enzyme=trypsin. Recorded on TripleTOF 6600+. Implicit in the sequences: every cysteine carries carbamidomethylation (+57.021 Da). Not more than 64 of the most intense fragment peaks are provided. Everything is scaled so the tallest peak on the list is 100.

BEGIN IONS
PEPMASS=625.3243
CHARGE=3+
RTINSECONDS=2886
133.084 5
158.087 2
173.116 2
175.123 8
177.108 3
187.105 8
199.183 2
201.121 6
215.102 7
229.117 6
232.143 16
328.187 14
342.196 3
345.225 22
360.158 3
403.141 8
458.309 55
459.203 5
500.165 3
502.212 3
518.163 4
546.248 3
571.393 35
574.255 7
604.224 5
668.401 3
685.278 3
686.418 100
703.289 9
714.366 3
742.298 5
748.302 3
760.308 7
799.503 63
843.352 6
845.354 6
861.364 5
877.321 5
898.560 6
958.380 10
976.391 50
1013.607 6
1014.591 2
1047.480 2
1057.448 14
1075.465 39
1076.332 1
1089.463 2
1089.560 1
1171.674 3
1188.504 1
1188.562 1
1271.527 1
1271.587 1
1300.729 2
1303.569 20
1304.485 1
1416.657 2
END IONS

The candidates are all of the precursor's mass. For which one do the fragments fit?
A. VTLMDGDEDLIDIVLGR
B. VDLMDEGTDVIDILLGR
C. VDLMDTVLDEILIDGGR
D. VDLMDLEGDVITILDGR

Option B: VDLMDEGTDVIDILLGR.

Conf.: 99%
Labelled peaks: 173.12 is y3^2, 187.11 is a2, 201.12 is internal-DL-CO, 215.10 is b2, 229.12 is internal-DL, 232.14 is y2, 328.19 is b3, 345.23 is y3, 360.16 is internal-DLM, 458.31 is y4, 571.39 is y5, 574.26 is b5, 668.40 is y6-H2O, 685.28 is b6-H2O, 686.42 is y6, 703.29 is b6, 742.30 is b7-H2O, 760.31 is b7, 799.50 is y7, 843.35 is b8-H2O, 861.36 is b8, 898.56 is y8, 958.38 is b9-H2O, 976.39 is b9, 1013.61 is y9, 1057.45 is b10-H2O, 1075.47 is b10, 1171.67 is y11, 1188.56 is b11, 1300.73 is y12, 1303.57 is b12, 1416.66 is b13